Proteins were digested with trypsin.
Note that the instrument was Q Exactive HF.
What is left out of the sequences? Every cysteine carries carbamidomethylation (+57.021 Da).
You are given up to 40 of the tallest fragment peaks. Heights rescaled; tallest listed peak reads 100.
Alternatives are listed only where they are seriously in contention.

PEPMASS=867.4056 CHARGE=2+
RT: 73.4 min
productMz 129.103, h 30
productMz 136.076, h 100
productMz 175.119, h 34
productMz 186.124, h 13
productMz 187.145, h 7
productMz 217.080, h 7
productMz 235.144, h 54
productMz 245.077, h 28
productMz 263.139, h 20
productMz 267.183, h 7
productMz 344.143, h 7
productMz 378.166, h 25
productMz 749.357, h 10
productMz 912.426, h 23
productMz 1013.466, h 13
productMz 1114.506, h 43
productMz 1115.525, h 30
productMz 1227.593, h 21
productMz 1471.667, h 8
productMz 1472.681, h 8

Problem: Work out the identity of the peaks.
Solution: 136.076 is imm Y | 175.119 is y1 | 217.080 is int(DE-CO) | 235.144 is a2 | 245.077 is int(DE) | 263.139 is b2 | 344.143 is int(VDE) | 378.166 is b3 | 749.357 is y6 | 912.426 is y7 | 1013.466 is y8 | 1114.506 is y9 | 1227.593 is y10 | 1471.667 is y12 | 1472.681 is y12 isotope

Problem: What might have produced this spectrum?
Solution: YVDELTTYSVEQMR
Chance of being right: 99%

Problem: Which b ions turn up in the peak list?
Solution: b2 and b3.

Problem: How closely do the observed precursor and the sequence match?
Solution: Error in ppm: -0.7 (calculated m/z 867.4062).